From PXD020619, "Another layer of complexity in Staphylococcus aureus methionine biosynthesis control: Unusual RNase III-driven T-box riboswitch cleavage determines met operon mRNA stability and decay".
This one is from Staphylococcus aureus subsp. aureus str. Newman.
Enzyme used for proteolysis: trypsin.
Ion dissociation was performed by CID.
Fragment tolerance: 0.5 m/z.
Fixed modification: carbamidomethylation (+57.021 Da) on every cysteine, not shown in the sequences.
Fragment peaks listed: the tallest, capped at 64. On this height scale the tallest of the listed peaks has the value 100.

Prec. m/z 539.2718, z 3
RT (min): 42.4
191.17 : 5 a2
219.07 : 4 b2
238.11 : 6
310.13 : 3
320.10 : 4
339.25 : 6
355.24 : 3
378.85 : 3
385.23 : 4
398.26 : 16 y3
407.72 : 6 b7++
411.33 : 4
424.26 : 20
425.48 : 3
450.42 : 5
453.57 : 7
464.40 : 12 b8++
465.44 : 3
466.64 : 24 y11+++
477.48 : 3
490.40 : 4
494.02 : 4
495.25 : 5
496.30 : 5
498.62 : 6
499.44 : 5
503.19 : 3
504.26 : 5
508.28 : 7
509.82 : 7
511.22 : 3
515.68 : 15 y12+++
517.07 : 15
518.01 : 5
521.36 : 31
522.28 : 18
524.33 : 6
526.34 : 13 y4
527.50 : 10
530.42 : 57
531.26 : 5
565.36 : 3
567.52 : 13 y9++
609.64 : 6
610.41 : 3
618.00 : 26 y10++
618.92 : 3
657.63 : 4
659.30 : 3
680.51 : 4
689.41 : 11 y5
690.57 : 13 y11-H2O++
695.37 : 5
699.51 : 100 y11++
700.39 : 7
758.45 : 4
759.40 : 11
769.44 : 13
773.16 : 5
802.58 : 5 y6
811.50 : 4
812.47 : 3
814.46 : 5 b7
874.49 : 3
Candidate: AFYTHGHLYQVNR(+10)
How sure: 0.99
Modified residues: a heavy SILAC label on R13 | Elemental formula: C68[13C]6H104N18[15N]4O19 | Explained intensity: 43% | Bonds covered: 8 of 12 | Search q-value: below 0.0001 | From protein: Phosphoesterase (NWMN_1065, A0A0H3K885) | Residues: 74-86 | Taxon: Staphylococcus aureus | Observed mass: 1614.794 Da | Order not fixed by the main ion series: H5-H7, V11-R13